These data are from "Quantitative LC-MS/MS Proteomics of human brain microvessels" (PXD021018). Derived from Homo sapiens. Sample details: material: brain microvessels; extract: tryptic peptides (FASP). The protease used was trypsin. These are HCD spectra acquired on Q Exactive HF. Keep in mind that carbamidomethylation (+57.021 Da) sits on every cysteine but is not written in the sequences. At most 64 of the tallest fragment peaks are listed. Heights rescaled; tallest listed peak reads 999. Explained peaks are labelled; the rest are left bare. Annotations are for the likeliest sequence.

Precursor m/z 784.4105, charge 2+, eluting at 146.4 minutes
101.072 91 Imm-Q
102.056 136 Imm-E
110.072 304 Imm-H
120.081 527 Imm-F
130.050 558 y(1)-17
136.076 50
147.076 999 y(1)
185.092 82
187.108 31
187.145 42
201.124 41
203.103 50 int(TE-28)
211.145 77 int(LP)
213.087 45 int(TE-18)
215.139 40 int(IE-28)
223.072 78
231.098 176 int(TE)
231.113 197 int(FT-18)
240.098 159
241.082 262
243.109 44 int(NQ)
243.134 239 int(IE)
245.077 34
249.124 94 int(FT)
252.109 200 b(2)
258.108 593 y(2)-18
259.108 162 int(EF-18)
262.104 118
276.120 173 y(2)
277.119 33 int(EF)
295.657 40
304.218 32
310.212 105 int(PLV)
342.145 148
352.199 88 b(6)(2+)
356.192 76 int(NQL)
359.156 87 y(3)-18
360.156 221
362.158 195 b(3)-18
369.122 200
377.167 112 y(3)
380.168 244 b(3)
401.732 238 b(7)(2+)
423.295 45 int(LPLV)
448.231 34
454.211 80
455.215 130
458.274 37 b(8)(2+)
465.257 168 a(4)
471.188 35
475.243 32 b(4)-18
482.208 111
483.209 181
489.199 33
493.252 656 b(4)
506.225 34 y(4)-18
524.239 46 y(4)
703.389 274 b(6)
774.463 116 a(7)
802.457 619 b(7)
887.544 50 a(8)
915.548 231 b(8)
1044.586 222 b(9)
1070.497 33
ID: HNQLPLVIEFTEQ
Est. probability: 99%
Mods: none | Formula: C71H110N18O22 | Error: +1.4 ppm | Cleavages seen: 10 of 12 | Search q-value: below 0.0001 | Protein: Protein disulfide-isomerase (P4HB, P07237) | Position in protein: 231-243 | Measured neutral mass: 1566.806 Da | Termini: one end was not made by the enzyme